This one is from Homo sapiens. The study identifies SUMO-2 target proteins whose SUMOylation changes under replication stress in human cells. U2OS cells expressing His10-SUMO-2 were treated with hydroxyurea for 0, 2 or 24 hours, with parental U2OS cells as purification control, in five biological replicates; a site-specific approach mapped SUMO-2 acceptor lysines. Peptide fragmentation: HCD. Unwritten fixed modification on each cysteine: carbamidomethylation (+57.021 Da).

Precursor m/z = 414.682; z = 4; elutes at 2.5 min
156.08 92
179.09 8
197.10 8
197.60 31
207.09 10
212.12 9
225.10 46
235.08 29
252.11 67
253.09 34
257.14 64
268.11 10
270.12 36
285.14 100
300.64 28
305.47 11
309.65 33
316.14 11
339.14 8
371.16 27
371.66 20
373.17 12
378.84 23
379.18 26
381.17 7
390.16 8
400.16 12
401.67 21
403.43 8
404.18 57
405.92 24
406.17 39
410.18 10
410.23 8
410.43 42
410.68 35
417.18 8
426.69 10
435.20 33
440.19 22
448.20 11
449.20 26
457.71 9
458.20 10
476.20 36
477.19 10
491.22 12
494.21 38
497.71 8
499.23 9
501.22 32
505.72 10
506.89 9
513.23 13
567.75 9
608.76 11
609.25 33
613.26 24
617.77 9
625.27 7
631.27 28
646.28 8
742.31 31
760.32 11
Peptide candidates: {"HFHSHNHQHSHNH": "99%"}
Modifications: none
Theoretical neutral mass: 1654.6999 Da
Bonds covered: 11 of 12
Organism: Homo sapiens
Measured neutral mass: 1654.699 Da
Residues whose order the peaks leave open: S4-H5
Peak labels:
- 156.08: y_1
- 197.10: int. HS-28
- 207.09: int. HS-18
- 225.10: int. HS
- 252.11: y_2-18
- 253.09: y_2-17
- 257.14: a_2
- 270.12: y_2
- 285.14: b_2
- 316.14: y_5^2+
- 339.14: int. SHN
- 371.16: y_6-18^2+
- 371.66: b_6-18^2+
- 390.16: y_3-17
- 404.18: b_3-18
- 410.18: precursor-18^4+
- 410.43: precursor-17^4+
- 410.68: precursor-17^4+ 13C
- 417.18: b_10^3+
- 440.19: b_7-18^2+
- 449.20: b_7^2+
- 476.20: y_4-18
- 477.19: y_4-17
- 491.22: b_4-18
- 494.21: y_4
- 505.72: y_8^2+
- 506.89: y_12^3+
- 513.23: b_8^2+
- 608.76: y_10-18^2+
- 609.25: y_10-17^2+
- 613.26: y_5-18
- 617.77: y_10^2+
- 625.27: b_10^2+
- 631.27: y_5
- 646.28: b_5
- 742.31: b_6-18
- 760.32: b_6